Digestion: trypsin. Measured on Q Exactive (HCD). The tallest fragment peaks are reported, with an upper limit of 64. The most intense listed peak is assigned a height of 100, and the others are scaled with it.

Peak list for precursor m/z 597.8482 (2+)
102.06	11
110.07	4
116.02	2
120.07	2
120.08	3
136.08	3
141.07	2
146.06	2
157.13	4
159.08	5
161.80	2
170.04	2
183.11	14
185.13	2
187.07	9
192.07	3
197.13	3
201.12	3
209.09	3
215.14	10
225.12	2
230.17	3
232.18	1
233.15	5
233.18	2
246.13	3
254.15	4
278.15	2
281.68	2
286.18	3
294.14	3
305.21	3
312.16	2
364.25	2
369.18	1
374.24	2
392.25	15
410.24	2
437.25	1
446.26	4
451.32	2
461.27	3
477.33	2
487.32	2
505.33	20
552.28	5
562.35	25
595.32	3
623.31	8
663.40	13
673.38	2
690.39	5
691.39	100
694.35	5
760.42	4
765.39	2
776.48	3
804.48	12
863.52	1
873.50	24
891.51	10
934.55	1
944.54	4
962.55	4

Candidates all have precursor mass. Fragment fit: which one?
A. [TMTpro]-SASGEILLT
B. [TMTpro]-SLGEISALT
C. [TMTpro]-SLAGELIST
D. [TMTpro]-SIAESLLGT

Answer B: [TMTpro]-SLGEISALT. b and y ions with a match: 4 for A, 9 for B, 3 for C and 3 for D.

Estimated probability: 0.99
Annotated peaks:
  102.06 y1-H2O
  120.07 y1
  141.07 internal-SA-H2O
  157.13 internal-AL-CO
  159.08 internal-SA
  183.11 internal-IS-H2O
  185.13 internal-AL
  187.07 internal-GE
  201.12 internal-IS
  215.14 y2-H2O
  233.15 y2
  286.18 y3-H2O
  305.21 intact tag
  364.25 a1
  392.25 b1
  477.33 a2
  487.32 b2-H2O
  505.33 b2
  562.35 b3
  663.40 a4
  673.38 b4-H2O
  691.39 b4
  776.48 a5
  804.48 b5
  863.52 a6
  873.50 b6-H2O
  891.51 b6
  934.55 a7
  944.54 b7-H2O
  962.55 b7